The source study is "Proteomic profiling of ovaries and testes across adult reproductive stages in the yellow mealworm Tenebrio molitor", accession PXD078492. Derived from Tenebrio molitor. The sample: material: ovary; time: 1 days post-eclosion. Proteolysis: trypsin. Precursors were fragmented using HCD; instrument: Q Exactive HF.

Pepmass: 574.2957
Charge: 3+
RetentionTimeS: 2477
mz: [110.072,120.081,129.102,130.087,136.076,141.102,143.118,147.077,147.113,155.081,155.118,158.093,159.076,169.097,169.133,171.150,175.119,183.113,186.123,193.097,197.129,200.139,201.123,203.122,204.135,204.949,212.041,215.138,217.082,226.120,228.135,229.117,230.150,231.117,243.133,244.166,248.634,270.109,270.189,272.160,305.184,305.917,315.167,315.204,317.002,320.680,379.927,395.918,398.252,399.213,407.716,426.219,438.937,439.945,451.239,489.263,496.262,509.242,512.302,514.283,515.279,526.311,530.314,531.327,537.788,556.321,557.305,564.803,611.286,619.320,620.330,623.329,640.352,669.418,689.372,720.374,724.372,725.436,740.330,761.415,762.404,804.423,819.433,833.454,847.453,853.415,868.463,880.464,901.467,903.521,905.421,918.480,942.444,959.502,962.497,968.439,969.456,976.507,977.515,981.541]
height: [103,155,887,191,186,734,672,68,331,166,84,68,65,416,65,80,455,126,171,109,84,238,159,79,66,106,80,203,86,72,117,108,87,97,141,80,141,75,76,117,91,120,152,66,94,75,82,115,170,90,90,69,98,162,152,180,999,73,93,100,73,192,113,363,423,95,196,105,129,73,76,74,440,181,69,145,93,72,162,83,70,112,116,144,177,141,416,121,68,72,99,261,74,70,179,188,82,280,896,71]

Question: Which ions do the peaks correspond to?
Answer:
* 175.119 = y(1) +R
* 399.213 = y(3) +SH
* 496.262 = y(4) +P
* 248.634 = y(4) 2+
* 611.286 = y(5) +D
* 740.330 = y(6) +E
* 853.415 = y(7) +L
* 968.439 = y(8) +D
* 270.189 = b(2) +RL
* 398.252 = b(3) +Q
* 526.311 = b(4) +Q
* 640.352 = b(5) +N
* 320.680 = b(5) 2+
* 868.463 = b(7) +ID
* 981.541 = b(8) +L
* 158.093 = y(1)-NH3
* 623.329 = b(5)-NH3
* 426.219 = b(7)-NH3 2+
* 110.072 = imm H

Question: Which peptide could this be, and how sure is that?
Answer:
1. RLQQNIDLEDPSHR, probability 0.99

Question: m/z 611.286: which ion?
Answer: What appears at m/z 611.286 is y(5), namely the last 5 residues (DPSHR), charge 1+.

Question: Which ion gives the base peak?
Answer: The peak at m/z 496.262 comes from y(4), that is, the last 4 residues (PSHR), charge 1+.

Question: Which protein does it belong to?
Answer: Histone acetyltransferase (GEV33_013481, A0A8J6H8F5), residues 1410 to 1423.